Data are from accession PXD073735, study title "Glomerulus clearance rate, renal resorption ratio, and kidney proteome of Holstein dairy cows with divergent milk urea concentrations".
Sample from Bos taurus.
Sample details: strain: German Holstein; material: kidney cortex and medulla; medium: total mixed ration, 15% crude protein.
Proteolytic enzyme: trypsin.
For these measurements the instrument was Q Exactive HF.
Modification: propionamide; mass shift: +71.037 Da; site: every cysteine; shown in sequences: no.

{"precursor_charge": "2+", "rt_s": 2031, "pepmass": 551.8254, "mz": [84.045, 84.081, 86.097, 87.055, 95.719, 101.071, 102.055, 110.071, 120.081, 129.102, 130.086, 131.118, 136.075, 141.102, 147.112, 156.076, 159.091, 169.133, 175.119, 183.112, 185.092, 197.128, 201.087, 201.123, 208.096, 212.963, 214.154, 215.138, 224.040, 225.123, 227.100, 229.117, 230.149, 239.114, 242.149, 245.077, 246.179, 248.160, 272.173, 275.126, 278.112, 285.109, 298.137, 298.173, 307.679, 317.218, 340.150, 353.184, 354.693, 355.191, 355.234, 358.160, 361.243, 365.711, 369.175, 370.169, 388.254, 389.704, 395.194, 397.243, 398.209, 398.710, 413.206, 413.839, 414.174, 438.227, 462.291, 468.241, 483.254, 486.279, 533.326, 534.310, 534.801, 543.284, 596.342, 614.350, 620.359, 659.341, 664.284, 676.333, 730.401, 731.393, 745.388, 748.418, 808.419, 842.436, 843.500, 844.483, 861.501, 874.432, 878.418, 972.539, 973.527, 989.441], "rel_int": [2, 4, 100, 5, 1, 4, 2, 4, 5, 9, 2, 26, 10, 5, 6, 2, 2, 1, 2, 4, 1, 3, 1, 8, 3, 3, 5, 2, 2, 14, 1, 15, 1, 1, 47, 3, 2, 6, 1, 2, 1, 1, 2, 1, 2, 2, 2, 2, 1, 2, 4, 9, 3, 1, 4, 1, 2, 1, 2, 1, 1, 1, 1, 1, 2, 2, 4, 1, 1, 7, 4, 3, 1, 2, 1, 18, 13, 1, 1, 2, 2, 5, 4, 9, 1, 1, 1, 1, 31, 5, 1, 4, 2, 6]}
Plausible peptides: {"LQLQSATITK": "secure, 99%"}
Mods: none | Theoretical neutral mass: 1101.6394 Da | Precursor mass error: -2.8 ppm | Bond coverage: 8 of 9 | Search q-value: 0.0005 | Protein: B-box and SPRY domain containing (BSPRY, F1MKU3) | Protein positions: 77-86 | Protein's organism: Bos taurus | Measured neutral mass: 1101.636 Da
Labelled peaks: 84.045 is immonium Q-NH3 | 84.081 is immonium K-NH3 | 86.097 is immonium L/I | 101.071 is immonium Q | 129.102 is y(1)-H2O | 130.086 is y(1)-NH3 | 147.112 is y(1) | 197.128 is internal-TI-H2O | 214.154 is a(2) | 215.138 is internal-TI | 225.123 is b(2)-NH3 | 230.149 is y(2)-H2O | 242.149 is b(2) | 248.160 is y(2) | 355.234 is b(3) | 361.243 is y(3) | 365.711 is y(7)-H2O 2+ | 462.291 is y(4) | 486.279 is y(9)-H2O 2+ | 533.326 is y(5) | 620.359 is y(6) | 730.401 is y(7)-H2O | 731.393 is y(7)-NH3 | 748.418 is y(7) | 861.501 is y(8) | 972.539 is y(9)-NH3
Apparently also in the isolation window: IDEMPEAAVK/2 at m/z 551.77, with 229.117 is b(2) | 246.179 is y(2) | 317.218 is y(3) | 358.160 is b(3) | 388.254 is y(4) | 614.350 is y(6) | 745.388 is y(7) | 874.432 is y(8)